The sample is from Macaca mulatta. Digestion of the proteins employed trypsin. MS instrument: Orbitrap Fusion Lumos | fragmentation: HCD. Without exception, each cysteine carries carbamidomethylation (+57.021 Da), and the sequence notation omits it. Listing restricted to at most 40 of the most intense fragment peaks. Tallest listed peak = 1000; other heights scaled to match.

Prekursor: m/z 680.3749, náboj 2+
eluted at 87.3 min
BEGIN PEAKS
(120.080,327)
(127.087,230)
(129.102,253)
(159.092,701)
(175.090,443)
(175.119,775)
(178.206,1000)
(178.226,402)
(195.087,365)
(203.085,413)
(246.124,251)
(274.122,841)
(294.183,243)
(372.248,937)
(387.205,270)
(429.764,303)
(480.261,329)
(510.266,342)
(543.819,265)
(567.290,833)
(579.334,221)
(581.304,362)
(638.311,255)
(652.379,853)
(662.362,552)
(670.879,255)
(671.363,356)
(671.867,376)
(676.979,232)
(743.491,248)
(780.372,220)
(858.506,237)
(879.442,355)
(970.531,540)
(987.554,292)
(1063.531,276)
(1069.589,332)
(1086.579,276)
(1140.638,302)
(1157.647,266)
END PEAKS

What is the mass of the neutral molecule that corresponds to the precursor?
Using (m/z − 1.00728) × 2, the mass is 1358.735 Da.

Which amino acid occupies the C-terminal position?
Residue: arginine (R).

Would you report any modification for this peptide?
No.

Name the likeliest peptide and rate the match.
AMAVEDIISRVR (99%)

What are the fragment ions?
y1 (175.12) | y6 (743.49) | y6^2 (372.25) | y7 (858.51) | y7^2 (429.76) | y8 (987.55) | y9^2 (543.82) | y10 (1157.65) | y10^2 (579.33) | b2 (203.09) | b3 (274.12) | b10 (1086.58) | y8-NH3 (970.53) | y9-NH3 (1069.59) | y10-NH3 (1140.64) | a2 (175.09) | a3 (246.12) | prec-H2O^2 (671.36) | prec-NH3^2 (671.87)